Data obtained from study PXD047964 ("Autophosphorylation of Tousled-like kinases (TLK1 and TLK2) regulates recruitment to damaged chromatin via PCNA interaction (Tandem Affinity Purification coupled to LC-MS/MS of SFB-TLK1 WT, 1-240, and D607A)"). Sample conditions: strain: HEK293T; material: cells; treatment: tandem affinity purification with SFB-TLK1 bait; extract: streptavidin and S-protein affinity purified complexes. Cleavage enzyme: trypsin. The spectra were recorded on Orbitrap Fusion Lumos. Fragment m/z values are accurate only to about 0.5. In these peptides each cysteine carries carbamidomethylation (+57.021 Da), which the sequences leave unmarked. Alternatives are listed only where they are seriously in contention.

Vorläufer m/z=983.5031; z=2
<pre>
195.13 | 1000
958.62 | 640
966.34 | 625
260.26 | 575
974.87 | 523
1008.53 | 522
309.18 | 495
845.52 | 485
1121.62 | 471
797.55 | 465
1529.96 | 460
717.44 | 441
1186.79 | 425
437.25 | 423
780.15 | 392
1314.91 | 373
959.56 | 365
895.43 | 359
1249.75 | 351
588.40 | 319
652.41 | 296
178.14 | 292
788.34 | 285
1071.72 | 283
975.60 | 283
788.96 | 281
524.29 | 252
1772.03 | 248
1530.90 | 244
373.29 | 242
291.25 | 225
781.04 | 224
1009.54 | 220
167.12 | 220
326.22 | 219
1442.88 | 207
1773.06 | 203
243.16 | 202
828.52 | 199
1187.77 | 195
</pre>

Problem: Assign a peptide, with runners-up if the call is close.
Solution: GHNQSQQDILQENTILK [0.99]

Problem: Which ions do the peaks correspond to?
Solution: a(2) 167.12 | b(2)-17 178.14 | b(2) 195.13 | y(2)-17 243.16 | y(2) 260.26 | b(3)-18 291.25 | b(3) 309.18 | y(3) 373.29 | b(4) 437.25 | b(5) 524.29 | y(5) 588.40 | b(6) 652.41 | y(6) 717.44 | b(14)^2 797.55 | y(7)-17 828.52 | y(7) 845.52 | b(8) 895.43 | y(8) 958.62 | y(8) M+1 959.56 | parent-18^2 974.87 | b(9) 1008.53 | b(9) M+1 1009.54 | y(9) 1071.72 | b(10) 1121.62 | y(10) 1186.79 | y(10) M+1 1187.77 | b(11) 1249.75 | y(11) 1314.91 | y(12) 1442.88 | y(13) 1529.96 | y(13) M+1 1530.90 | y(15) 1772.03 | y(15) M+1 1773.06

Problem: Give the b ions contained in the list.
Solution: b2, b3, b4, b5, b6, b8, b9, b10, b11 and b14.

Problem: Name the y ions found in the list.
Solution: y2, y3, y5, y6, y7, y8, y9, y10, y11, y12, y13 and y15.

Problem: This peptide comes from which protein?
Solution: Serine/threonine-protein kinase tousled-like 1 (TLK1, Q9UKI8), residues 675 to 691 (other genes whose proteins hold it: 1).